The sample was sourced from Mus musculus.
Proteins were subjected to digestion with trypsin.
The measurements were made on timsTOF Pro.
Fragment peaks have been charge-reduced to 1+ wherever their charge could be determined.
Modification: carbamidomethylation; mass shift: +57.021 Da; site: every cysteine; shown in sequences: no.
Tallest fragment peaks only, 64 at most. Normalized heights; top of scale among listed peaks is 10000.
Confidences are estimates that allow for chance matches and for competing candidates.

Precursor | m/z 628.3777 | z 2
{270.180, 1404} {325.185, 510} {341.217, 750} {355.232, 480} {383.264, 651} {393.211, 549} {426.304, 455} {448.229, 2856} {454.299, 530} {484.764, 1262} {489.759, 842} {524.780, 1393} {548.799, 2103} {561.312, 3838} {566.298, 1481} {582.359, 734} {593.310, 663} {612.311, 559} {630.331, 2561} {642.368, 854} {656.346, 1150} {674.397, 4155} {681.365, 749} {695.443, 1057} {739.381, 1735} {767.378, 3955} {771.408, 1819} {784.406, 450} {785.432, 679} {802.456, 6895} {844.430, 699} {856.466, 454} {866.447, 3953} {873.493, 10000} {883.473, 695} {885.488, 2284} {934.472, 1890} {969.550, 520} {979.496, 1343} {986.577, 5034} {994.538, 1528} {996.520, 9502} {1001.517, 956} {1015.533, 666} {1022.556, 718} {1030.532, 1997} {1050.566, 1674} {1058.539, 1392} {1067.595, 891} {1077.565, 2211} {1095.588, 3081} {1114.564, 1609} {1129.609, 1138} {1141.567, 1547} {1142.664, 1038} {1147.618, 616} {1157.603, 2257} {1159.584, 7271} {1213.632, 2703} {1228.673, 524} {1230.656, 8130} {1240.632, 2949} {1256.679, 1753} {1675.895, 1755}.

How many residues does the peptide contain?
Its length is 11 residues.

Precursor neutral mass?
The value is 1254.741 Da, the product of (m/z − 1.00728) and 2.

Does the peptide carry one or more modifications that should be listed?
Negative.

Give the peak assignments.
[(448.229, "y3 +WSR"), (561.312, "y4 +I"), (674.397, "y5 +L"), (802.456, "y6 +Q"), (873.493, "y7 +A"), (986.577, "y8 +L"), (1142.664, "y10 +GV"), (270.180, "b3 +LGV"), (383.264, "b4 +L"), (454.299, "b5 +A"), (582.359, "b6 +Q"), (695.443, "b7 +L"), (785.432, "y6-NH3"), (856.466, "y7-NH3"), (969.550, "y8-NH3"), (426.304, "a5"), (341.217, "internal GVLA"), (355.232, "internal QLI")]

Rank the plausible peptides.
1. LGVLAQLIWSR [99%]

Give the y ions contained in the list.
y3, y4, y5, y6, y7, y8 and y10.

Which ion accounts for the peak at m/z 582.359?
m/z 582.359 represents b6, namely the first 6 residues (LGVLAQ), charge 1+.

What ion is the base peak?
The ion at m/z 873.493 is y7, corresponding to the last 7 residues (AQLIWSR), charge 1+.